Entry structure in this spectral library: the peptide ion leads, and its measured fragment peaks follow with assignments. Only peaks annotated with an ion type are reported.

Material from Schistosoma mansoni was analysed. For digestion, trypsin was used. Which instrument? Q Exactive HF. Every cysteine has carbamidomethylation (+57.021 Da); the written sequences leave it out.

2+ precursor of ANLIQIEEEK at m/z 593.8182
{84.045, 14} (imm. E-H2O), {84.081, 28} (imm. K-NH3), {86.097, 100} (imm. L/I), {101.071, 6} (imm. Q), {102.055, 6} (imm. E), {129.102, 38} (y1-H2O), {130.086, 21} (y1-NH3), {147.113, 23} (y1), {169.061, 8} (b2-NH3), {186.087, 84} (b2),
{258.144, 7} (y2-H2O), {271.176, 6} (a3), {276.155, 6} (y2), {299.171, 33} (b3), {355.234, 7} (int. LIQ), {387.188, 18} (y3-H2O), {405.194, 6} (y3), {516.233, 5} (y4-H2O), {534.242, 13} (y4), {647.326, 23} (y5),
{757.373, 18} (y6-H2O), {758.360, 53} (y6-NH3), {775.384, 36} (y6), {888.459, 56} (y7), {1001.542, 12} (y8)
Probability: 0.99

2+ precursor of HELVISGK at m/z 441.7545
{130.086, 58} (y1-NH3), {147.113, 61} (y1), {186.123, 25} (y2-H2O), {187.107, 16} (y2-NH3), {204.134, 100} (y2), {239.113, 64} (a2), {267.108, 55} (b2), {291.166, 37} (y3), {380.193, 19} (b3), {404.251, 9} (y4),
{479.261, 48} (b4), {592.345, 8} (b5), {616.403, 48} (y6), {745.444, 45} (y7)
Probability: 0.99